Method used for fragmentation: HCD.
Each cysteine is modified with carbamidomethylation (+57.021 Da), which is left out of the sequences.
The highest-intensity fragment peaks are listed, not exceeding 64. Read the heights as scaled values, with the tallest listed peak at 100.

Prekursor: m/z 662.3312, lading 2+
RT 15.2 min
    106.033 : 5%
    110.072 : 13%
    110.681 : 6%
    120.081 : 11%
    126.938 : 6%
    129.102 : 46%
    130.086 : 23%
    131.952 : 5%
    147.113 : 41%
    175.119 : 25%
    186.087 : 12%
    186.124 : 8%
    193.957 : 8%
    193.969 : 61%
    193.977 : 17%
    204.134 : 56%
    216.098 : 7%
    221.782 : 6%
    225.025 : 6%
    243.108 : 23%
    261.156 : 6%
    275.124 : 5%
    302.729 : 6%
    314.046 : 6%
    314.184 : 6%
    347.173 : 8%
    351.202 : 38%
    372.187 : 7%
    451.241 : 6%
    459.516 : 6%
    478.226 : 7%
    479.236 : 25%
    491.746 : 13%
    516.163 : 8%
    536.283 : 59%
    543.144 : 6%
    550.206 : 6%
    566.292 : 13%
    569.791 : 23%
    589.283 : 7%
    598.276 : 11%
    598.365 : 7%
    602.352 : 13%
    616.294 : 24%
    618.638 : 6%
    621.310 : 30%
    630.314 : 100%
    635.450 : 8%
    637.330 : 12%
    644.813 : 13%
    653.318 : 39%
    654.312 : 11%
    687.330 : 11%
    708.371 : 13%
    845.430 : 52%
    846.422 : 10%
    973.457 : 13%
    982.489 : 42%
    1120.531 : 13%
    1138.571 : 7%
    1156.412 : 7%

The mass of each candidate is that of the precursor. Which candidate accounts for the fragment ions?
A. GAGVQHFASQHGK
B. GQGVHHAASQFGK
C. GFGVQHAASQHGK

Candidate B: GQGVHHAASQFGK.

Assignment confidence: high, 99%
Explained peaks: 204.134 is y2, 845.430 is y8, 129.102 is y1-H2O, 982.489 is y9, 147.113 is y1, 351.202 is y3, 479.236 is b5, 616.294 is b6, 569.791 is y11++, 243.108 is b3, 130.086 is y1-NH3, 973.457 is b10, 1120.531 is b11, 708.371 is y7, 491.746 is y9++, 110.072 is H immonium, 566.292 is y5, 186.087 is b2, 637.330 is y6, 120.081 is F immonium, 687.330 is b7, 186.124 is y2-H2O, 589.283 is b12++, 478.226 is b10-H2O++, 1138.571 is y11, 216.098 is internal SQ, 451.241 is a5, 275.124 is internal HH